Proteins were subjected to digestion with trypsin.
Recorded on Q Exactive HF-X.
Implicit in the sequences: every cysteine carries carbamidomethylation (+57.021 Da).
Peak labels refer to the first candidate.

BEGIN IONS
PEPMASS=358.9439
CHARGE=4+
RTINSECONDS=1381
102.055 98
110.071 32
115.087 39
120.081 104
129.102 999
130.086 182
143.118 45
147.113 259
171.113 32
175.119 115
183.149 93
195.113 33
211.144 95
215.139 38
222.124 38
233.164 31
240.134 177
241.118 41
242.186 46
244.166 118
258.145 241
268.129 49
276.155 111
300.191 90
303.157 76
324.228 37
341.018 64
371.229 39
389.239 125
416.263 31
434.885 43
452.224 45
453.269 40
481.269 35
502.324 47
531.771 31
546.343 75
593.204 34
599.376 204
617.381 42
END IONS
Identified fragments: y1 +K = 147.11, y3 +EL = 389.24, y4 +L = 502.32, y5 +P = 599.38, y5++ = 300.19, y1-H2O = 129.10, y1-NH3 = 130.09, y2-H2O = 242.19, y3-H2O = 371.23, a1 = 102.06, a2 = 215.14, int(PLEL) = 453.27
Likeliest peptide: ELYLEDAPLELK
Assignment confidence: high
Theoretical neutral mass: 1431.7497 Da
Precursor mass error: -2.2 ppm
Cleavages seen: 4 of 11
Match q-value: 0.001
Measured neutral mass: 1431.746 Da